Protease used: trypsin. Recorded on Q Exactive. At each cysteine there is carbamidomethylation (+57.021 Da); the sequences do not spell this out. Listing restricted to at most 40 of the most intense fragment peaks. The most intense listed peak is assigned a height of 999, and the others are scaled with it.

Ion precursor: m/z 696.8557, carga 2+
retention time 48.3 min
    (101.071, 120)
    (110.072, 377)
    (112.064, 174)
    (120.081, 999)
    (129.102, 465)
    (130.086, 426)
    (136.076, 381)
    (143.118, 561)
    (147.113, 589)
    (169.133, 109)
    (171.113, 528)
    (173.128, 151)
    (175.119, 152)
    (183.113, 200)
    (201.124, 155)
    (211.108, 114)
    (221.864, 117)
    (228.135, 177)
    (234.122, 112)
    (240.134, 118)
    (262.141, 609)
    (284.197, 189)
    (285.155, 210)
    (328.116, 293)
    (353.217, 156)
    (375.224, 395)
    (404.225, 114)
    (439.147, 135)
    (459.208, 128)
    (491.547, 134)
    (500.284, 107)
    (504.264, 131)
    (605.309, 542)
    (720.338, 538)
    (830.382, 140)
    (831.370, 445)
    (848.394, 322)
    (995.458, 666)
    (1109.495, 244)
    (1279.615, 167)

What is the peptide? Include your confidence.
1. LGLNFQDTEIDK: confident, 99%

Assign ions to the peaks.
y1 = 147.113, y2 = 262.141, y3 = 375.224, y4 = 504.264, y5 = 605.309, y6 = 720.338, y7 = 848.394, y8 = 995.458, y9 = 1109.495, y11 = 1279.615, b2 = 171.113, b3 = 284.197, y1-H2O = 129.102, y1-NH3 = 130.086, y7-H2O = 830.382, y7-NH3 = 831.370, a2 = 143.118, int. LN = 228.135, int. GLN = 285.155, int. DTEI = 459.208, imm Q = 101.071, imm F = 120.081

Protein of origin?
ABC-type multidrug/protein/lipid transportsystem, ATPase component (mdlB12, S6A8W2, Treponema pedis), residues 432 to 443.

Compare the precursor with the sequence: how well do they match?
Calc. m/z 696.8539, error +2.6 ppm.

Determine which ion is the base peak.
The peak at m/z 120.081 belongs to imm F, i.e. the immonium ion of phenylalanine.